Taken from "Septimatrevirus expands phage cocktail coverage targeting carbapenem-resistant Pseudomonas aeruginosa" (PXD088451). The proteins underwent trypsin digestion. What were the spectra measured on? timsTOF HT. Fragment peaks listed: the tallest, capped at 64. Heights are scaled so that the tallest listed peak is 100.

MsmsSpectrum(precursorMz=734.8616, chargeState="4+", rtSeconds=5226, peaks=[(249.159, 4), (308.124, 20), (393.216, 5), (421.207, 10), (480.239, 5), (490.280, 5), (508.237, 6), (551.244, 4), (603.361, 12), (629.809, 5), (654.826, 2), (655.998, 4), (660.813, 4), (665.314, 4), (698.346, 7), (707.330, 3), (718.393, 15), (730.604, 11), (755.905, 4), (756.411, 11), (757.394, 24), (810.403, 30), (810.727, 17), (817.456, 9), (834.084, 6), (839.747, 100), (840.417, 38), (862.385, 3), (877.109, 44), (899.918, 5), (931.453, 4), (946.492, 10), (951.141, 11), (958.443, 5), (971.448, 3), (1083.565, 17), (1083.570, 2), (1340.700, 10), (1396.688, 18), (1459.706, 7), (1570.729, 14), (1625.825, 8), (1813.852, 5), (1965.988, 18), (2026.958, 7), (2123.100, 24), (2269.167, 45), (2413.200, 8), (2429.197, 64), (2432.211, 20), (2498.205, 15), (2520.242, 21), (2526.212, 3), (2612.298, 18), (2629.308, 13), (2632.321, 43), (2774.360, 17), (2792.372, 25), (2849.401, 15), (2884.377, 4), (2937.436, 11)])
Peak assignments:
y4: 490.280
y5 +L: 603.361
y6 +D: 718.393
y7 +V: 817.456
y8 +E: 946.492
y9 +H: 1083.565
y12 +GSI: 1340.700
y14^2 +GL: 755.905
y15 +D: 1625.825
y18 +PGW: 1965.988
y18^3: 655.998
y20 +FR: 2269.167
y21 +C[Carbamidomethyl]: 2429.197
y21^3: 810.403
y23 +LS: 2629.308
y23^3: 877.109
y24 +Y: 2792.372
y24^2: 1396.688
y24^3: 931.453
y25 +G: 2849.401
b3 +SGY: 308.124
b4 +L: 421.207
b5 +S: 508.237
b8 +C[Carbamidomethyl]FR: 971.448
b19^3: 707.330
y22-H2O: 2498.205
y23-NH3: 2612.298
y24-H2O: 2774.360
b16-NH3^2: 862.385
b23-H2O: 2526.212
a4: 393.216
parent-NH3^4: 730.604
SC[Carbamidomethyl]FR internal: 551.244
Best hit: SGYLSC[Carbamidomethyl]FRPGWDGLGSIHEVDLPAFR (99%)
Mods: carbamidomethylation on C6
Formula: C133H194N36O38S
Calculated mass: 2935.4075 Da
Mass error: +3.3 ppm
Explained intensity: 54%
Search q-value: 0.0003
Protein match: Uncharacterized protein (A0A6M4B9T0)
Measured neutral mass: 2935.417 Da
Order not fixed by the main ion series: F7-R8, P9-W11, G13-L14, G15-I17, P23-R26